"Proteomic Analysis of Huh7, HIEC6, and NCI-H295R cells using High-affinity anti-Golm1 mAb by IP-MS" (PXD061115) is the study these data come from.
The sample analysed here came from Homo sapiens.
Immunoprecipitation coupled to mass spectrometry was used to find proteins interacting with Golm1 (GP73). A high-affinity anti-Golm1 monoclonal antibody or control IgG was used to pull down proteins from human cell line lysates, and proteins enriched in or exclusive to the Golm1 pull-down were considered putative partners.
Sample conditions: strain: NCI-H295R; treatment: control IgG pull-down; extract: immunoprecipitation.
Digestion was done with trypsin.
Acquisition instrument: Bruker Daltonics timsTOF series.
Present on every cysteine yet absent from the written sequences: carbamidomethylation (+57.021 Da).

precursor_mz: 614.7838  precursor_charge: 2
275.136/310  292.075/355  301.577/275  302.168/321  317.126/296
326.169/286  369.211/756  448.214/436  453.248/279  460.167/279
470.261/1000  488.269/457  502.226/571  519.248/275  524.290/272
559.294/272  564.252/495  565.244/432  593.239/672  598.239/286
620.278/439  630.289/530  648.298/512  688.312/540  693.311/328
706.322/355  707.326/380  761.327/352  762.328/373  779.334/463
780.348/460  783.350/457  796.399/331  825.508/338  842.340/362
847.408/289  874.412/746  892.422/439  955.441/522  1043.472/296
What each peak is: b5-H2O (470.261); b4-H2O (369.211); b8-H2O (874.412); b6-H2O (630.289); y8 (955.441); b6 (648.298); y5-NH3 (564.252); b7 (779.334); b5 (488.269); b8 (892.422); y7 (842.340); b7-H2O (761.327); int. SLT (302.168)
Suggested sequence: SVSLTCMINGF
Confidence: 99%
Mods: only the fixed ones
Precursor mass error: -7.9 ppm
Bonds covered: 6 of 10
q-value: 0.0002
Observed mass: 1227.553 Da
Order taken from the database: S1-S3, N9-F11